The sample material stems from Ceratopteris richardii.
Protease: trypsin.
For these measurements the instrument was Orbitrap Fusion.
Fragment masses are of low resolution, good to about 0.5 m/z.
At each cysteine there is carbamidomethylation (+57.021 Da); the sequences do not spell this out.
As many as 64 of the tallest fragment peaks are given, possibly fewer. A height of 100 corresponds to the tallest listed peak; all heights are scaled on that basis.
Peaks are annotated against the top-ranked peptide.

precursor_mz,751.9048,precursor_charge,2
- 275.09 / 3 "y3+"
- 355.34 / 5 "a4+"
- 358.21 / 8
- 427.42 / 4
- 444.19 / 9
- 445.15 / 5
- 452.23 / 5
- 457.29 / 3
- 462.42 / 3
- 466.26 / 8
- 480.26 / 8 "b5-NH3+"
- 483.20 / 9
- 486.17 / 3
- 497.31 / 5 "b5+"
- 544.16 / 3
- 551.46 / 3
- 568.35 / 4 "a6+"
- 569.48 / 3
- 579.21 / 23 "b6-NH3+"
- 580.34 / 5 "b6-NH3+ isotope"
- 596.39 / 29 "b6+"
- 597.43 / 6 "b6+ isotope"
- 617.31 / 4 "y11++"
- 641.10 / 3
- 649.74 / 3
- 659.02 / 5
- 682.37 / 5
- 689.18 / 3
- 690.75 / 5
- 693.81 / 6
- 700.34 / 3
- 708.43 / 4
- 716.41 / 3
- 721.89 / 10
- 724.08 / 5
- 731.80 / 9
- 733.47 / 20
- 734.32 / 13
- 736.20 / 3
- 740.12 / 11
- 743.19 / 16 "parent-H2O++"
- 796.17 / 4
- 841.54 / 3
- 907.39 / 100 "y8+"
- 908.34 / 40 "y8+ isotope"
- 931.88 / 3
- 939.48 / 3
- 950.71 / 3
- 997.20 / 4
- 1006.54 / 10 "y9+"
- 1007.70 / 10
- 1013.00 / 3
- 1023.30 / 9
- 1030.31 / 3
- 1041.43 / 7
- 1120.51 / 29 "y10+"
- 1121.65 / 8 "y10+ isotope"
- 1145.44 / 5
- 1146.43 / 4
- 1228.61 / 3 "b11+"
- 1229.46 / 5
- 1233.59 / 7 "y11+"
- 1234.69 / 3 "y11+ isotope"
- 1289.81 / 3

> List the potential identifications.
- VGILNVPAWYDAGK, secure, 99%

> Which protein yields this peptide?
Chlorophyll a-b binding protein, chloroplastic (KP509_21G064400, A0A8T2SAN7), residues 118 to 131.